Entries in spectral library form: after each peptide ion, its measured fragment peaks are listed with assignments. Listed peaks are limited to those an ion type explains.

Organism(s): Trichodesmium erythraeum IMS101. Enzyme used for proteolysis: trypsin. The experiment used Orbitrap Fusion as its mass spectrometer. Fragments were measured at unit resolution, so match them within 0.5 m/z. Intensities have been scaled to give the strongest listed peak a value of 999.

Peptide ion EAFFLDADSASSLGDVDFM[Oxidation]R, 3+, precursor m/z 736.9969
Peak: 173.14 / 314 [a2]
Peak: 175.17 / 224 [y1]
Peak: 201.08 / 415 [b2]
Peak: 348.15 / 304 [b3]
Peak: 469.23 / 256 [y3]
Peak: 477.18 / 312 [b4-H2O]
Peak: 584.25 / 339 [y4]
Peak: 683.32 / 341 [y5]
Peak: 798.33 / 244 [y6]
Peak: 855.36 / 999 [y7]
Peak: 856.39 / 549 [y7 13C]
Peak: 909.42 / 321 [b8]
Peak: 1040.50 / 218 [y19(2+)]
Match probability: 0.99

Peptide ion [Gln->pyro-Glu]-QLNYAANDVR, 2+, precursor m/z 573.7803
Peak: 136.07 / 365 [immonium Y]
Peak: 175.08 / 320 [y1]
Peak: 197.14 / 681 [a2]
Peak: 225.16 / 382 [b2]
Peak: 274.19 / 999 [y2]
Peak: 339.14 / 998 [b3]
Peak: 372.16 / 140 [y3-NH3]
Peak: 474.19 / 218 [a4]
Peak: 486.24 / 221 [y4-NH3]
Peak: 502.20 / 282 [b4]
Peak: 503.25 / 256 [y4]
Peak: 518.24 / 139 [y9(2+)]
Peak: 628.25 / 131 [y6-NH3]
Peak: 645.30 / 933 [y6]
Peak: 646.31 / 307 [y6 13C]
Peak: 808.37 / 295 [y7]
Match probability: 0.99